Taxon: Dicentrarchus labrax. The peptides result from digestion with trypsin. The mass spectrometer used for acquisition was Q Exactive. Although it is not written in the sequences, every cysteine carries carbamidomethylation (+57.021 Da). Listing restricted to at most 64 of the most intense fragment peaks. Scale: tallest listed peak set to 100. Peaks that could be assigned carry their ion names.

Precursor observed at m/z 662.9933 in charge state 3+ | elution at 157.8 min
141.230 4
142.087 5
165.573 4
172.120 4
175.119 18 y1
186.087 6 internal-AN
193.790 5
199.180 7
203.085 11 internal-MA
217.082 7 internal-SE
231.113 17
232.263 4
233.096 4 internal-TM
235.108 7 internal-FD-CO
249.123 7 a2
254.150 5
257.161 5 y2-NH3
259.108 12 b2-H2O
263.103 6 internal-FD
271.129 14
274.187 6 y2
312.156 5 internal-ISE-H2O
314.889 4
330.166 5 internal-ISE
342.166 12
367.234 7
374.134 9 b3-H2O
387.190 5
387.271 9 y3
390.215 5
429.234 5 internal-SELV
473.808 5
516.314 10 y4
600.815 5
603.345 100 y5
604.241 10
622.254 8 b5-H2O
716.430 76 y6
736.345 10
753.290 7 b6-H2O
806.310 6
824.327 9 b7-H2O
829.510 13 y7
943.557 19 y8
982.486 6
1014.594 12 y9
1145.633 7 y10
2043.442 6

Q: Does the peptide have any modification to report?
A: No, nothing to report.

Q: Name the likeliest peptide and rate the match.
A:
- EFDFTMAMANLISELVR, 99%

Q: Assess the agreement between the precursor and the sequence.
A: The calculated m/z comes out at 662.9936, for an error of -0.5 ppm.

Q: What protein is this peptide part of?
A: Cullin-9 (LOC127361208, A0A8P4KH06), residues 391 to 407.

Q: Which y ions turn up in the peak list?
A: y1, y2, y3, y4, y5, y6, y7, y8, y9 and y10.